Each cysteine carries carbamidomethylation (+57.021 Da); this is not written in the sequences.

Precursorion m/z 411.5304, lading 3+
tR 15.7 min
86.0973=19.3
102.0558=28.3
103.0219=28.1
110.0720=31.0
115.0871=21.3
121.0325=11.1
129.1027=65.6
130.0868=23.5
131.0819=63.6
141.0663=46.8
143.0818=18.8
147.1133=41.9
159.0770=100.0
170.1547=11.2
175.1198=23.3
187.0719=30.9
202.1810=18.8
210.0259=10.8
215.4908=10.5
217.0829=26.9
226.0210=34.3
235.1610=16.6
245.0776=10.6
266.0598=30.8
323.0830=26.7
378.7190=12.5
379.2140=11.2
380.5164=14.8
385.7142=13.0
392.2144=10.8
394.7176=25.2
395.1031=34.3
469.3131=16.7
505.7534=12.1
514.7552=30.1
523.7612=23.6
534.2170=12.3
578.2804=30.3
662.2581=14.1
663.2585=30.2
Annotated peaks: 147.11 -> y1, 394.72 -> y7++, 523.76 -> y9++, 187.07 -> b2, 129.10 -> y1-H2O, 130.09 -> y1-NH3, 514.76 -> y9-H2O++, 159.08 -> a2, 102.06 -> Imm-E, 110.07 -> Imm-H
Candidate sequences:
#1 GEEEHGRPGHK [65%]
Observed mass: 1231.569 Da

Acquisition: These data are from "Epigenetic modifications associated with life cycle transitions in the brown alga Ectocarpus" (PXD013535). This sample is of Ectocarpus siliculosus origin. The sample was digested using trypsin. The spectra come from Q Exactive HF-X, and fragmentation was by HCD.